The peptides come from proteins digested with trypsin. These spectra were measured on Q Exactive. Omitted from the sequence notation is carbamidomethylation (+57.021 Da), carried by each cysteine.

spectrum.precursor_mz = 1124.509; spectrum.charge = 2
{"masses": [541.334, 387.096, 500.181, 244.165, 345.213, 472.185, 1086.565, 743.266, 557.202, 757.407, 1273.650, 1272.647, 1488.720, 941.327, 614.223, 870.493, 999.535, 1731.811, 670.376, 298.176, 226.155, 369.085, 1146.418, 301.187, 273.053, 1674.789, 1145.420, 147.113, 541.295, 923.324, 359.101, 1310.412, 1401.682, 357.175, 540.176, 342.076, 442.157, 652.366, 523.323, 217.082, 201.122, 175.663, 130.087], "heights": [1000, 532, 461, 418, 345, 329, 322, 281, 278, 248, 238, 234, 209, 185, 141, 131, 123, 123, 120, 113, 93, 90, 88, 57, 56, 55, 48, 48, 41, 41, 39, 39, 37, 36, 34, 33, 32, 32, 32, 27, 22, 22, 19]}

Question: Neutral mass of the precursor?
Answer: 2247.003 Da. Working: subtract the proton mass 1.00728 from the m/z, then multiply by 2.

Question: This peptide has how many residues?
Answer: Residues: 20.

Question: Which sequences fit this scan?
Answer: CENLGGESEWSEISEPVTPK (0.99)

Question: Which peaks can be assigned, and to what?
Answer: 147.11 = y1, 244.17 = y2, 345.21 = y3, 541.33 = y5, 670.38 = y6, 757.41 = y7, 870.49 = y8, 999.54 = y9, 1086.57 = y10, 1272.65 = y11, 1401.68 = y12, 1488.72 = y13, 1674.79 = y15, 1731.81 = y16, 130.09 = y1-NH3, 226.16 = y2-H2O, 523.32 = y5-H2O, 652.37 = y6-H2O, 387.10 = b3-NH3, 500.18 = b4-NH3, 557.20 = b5-NH3, 614.22 = b6-NH3, 743.27 = b7-NH3, 1145.42 = b10-NH3, 201.12 = int(IS), 217.08 = int(ES), 298.18 = int(PVT), 357.18 = int(ENL), 1273.65 = y11 M+1